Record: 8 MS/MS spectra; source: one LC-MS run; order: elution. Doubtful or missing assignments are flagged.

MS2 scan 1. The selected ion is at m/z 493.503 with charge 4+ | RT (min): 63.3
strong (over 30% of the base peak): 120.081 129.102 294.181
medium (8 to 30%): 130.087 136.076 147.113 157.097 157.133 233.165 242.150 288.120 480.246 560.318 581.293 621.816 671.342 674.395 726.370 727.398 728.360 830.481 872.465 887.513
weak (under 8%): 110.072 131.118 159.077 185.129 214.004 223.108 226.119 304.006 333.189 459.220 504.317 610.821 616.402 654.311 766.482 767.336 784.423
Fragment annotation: nothing assigned
Interpretation: unknown

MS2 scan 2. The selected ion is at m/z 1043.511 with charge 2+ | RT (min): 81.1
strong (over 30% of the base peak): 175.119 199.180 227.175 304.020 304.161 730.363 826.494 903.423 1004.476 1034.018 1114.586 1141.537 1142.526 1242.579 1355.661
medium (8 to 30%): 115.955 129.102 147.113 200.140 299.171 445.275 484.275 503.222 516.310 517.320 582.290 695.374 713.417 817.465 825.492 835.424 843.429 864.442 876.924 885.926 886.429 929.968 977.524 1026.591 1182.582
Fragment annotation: nothing assigned
Interpretation: not identified

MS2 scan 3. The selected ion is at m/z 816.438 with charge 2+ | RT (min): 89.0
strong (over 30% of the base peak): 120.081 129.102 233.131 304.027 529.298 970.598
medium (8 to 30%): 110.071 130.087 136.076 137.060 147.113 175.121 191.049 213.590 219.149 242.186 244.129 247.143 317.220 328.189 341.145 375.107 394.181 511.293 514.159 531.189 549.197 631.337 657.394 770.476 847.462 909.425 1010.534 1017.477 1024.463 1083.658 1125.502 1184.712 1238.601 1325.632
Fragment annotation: nothing assigned
Interpretation: unassigned

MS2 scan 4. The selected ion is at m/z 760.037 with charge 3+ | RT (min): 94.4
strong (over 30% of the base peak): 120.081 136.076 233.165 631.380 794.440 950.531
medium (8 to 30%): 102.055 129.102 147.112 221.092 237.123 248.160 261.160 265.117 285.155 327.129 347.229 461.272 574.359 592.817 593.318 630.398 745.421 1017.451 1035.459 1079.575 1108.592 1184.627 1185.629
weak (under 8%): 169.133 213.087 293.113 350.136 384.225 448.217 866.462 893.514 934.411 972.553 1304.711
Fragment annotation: nothing assigned
Interpretation: not identified

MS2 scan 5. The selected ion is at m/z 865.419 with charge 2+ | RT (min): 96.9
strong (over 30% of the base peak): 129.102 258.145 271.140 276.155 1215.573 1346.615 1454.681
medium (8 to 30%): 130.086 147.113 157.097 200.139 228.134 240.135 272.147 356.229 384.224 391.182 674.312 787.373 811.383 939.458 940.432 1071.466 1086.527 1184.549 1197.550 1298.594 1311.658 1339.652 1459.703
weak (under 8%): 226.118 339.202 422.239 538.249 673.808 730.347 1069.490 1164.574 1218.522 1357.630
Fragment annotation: nothing assigned
Interpretation: no confident match

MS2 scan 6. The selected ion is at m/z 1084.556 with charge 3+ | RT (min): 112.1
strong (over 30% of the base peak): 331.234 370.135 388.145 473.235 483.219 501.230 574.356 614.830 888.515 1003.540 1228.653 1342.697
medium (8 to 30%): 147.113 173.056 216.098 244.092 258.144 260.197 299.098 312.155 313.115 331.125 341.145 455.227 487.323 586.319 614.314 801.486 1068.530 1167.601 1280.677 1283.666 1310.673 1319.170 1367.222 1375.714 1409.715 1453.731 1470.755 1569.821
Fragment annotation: nothing assigned
Interpretation: unknown

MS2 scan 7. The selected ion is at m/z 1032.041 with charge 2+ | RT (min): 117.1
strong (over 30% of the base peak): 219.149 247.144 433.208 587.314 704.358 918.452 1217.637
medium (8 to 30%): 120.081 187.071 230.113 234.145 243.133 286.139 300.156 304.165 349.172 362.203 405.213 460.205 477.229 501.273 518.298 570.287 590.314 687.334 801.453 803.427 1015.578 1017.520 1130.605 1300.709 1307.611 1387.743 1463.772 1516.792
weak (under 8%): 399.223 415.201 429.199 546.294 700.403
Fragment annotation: nothing assigned
Interpretation: unknown

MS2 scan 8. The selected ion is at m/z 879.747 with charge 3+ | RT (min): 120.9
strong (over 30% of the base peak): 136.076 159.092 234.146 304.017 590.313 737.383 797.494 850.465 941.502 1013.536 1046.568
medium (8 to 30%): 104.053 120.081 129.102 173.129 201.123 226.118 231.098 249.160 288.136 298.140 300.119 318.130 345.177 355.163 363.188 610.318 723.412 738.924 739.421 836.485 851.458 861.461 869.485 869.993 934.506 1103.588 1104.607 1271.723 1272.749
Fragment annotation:
234.146 y2 +SK
363.188 y3 +E
590.313 y6 +GGI
737.383 y7 +F
850.465 y8 +I
1013.536 y9 +Y
129.102 y1-H2O
345.177 y3-H2O
173.129 internal SL-CO
201.123 internal SL
288.136 internal TW
104.053 immonium M
120.081 immonium F
136.076 immonium Y
159.092 immonium W
Interpretation: GGMSGAGVGASLGYGDTWYIFGGIESK
Est. probability: 0.60

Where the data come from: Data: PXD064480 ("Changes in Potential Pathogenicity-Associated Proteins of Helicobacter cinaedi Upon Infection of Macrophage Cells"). Sample organism: Helicobacter cinaedi CCUG 18818 = ATCC BAA-847. Sample details: strain: ATCC BAA-847. Enzymatic digestion was performed using trypsin. Measured on Q Exactive HF.